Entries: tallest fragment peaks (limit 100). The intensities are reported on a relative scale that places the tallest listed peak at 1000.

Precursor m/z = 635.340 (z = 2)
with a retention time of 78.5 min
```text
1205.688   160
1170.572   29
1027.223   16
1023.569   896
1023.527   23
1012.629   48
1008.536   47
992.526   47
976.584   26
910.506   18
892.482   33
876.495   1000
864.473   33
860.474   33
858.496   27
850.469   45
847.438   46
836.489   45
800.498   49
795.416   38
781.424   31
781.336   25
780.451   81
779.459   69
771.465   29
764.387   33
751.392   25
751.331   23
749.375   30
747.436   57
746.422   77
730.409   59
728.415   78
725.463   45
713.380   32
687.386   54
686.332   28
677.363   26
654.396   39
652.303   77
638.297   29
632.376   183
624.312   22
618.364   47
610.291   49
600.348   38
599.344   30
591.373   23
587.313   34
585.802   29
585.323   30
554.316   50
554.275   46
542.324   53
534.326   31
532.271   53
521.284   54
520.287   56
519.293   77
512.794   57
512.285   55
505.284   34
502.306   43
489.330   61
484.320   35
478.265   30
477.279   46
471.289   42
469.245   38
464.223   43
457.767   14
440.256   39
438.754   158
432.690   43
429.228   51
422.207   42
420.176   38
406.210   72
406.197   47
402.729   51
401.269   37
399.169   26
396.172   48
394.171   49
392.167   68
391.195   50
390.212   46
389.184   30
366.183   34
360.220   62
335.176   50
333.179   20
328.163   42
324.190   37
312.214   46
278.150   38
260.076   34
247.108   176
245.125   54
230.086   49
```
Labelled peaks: 278.150: y2 | 406.210: y3 | 519.293: y4 | 632.376: y5 | 779.459: y6 | 876.495: y7 | 438.754: y7++ | 1023.569: y8 | 512.285: y8++ | 585.802: y9++ | 247.108: b2 | 394.171: b3 | 638.297: b5 | 751.392: b6 | 864.473: b7 | 992.526: b8 | 389.184: y3-NH3 | 687.386: b6-CH4SO | 366.183: a3 | 245.125: int FP
Ranking:
1. VM(+15.99)FPFIIQMK 99%
Modifications: oxidation on M2
Theoretical neutral mass: 1268.6661 Da
Cleavages seen: 8 of 9
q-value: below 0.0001
Protein match: Regulator of cell morphogenesis and NO signaling (SAMN05444388_11232, A0A1M6ZMF3)
Protein positions: 139-148
Taxon: Flavobacterium johnsoniae
Measured neutral mass: 1268.665 Da

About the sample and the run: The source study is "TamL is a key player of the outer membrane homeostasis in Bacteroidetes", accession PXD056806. Taxonomy: Flavobacterium johnsoniae. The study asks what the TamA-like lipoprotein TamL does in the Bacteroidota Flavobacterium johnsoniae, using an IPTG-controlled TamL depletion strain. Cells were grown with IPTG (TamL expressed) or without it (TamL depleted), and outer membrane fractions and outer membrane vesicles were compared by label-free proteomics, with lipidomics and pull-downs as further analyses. Sample details: medium: CYE medium. The peptides come from proteins digested with trypsin. MS used: timsTOF Pro.